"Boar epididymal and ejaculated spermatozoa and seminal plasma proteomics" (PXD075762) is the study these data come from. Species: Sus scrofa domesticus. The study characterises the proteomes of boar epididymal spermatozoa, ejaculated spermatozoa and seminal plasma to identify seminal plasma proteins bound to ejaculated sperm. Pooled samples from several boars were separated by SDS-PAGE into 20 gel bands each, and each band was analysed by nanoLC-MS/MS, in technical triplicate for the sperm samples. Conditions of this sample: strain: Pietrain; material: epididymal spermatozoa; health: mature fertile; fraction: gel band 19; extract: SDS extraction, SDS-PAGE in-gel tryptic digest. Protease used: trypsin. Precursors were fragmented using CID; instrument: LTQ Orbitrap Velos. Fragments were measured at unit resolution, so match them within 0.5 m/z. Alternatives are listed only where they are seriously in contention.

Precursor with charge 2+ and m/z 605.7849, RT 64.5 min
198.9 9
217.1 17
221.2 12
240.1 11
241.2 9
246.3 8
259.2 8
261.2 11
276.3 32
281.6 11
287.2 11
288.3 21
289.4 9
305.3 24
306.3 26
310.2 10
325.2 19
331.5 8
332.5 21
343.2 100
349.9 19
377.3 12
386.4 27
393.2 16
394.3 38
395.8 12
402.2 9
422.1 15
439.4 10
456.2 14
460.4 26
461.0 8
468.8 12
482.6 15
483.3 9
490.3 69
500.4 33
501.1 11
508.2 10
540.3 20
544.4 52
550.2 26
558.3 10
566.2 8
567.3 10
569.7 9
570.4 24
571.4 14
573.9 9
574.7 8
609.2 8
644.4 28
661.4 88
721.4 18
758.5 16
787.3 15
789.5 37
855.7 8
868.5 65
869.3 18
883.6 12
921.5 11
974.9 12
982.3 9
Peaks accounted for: 246.3 (y2), 343.2 (y3), 490.3 (y4), 661.4 (y6), 331.5 (y6++), 789.5 (y7), 468.8 (y8++), 422.1 (b3), 721.4 (b6), 868.5 (b7), 325.2 (y3-H2O), 644.4 (y6-NH3), 394.3 (a3), 550.2 (b4 or y9++), 869.3 (b7 iso1)
Candidates: {"[Gln->pyro-Glu]-QYFQGNFPAR": "almost certain, 99%"}
Calculated mass: 1209.5567 Da
Mass error: -1.2 ppm
Intensity explained: 43%
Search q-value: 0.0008
Protein: 2-iminobutanoate/2-iminopropanoate deaminase (RIDA, A0A8D0NPR8)
Residues the ladder does not order: Q1-Y2, G5-N6, A9-R10